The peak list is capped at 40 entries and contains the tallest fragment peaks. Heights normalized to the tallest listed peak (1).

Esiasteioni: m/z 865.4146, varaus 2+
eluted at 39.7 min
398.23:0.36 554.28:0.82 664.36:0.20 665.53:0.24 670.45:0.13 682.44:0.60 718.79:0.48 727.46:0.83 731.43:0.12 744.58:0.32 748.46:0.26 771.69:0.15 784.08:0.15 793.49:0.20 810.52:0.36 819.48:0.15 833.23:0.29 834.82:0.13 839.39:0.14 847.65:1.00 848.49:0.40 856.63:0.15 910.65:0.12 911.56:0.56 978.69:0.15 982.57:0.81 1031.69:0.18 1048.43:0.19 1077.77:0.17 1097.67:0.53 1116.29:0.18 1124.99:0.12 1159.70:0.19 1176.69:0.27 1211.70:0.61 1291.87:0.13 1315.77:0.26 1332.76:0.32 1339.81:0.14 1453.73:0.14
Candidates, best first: {"YLNQNDATQQGVNEK[+8.0142]": 0.99}
PTMs: a heavy SILAC label on K15 | Monoisotopic mass: 1728.8158 Da | Error: -0.7 ppm | Bonds covered: 11 of 14 | Species: Staphylococcus aureus | Order not fixed by the main ion series: G11-V12, N13-K15
Assignments: 727.46 = y13++, 554.28 = y5+, 982.57 = y9+, 1211.70 = y11+, 682.44 = y6+, 911.56 = y8+, 1097.67 = y10+, 398.23 = y3+, 810.52 = y7+, 1332.76 = b12+, 1176.69 = b10+, 1315.77 = b12-NH3+, 748.46 = b6+, 664.36 = y6-H2O+, 793.49 = y7-NH3+, 1048.43 = b9+, 856.63 = prec-H2O++, 784.08 = y14++, 819.48 = b7+, 1339.81 = y12+, 1453.73 = y13+, 670.45 = y12++, 731.43 = b6-NH3+

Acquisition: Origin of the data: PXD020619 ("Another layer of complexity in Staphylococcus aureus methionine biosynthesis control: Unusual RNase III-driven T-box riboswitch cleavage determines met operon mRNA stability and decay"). Species sampled: Staphylococcus aureus subsp. aureus str. Newman. Digestion protease: trypsin. Note that fragmentation was by CID. Fragment masses are of low resolution, good to about 0.5 m/z.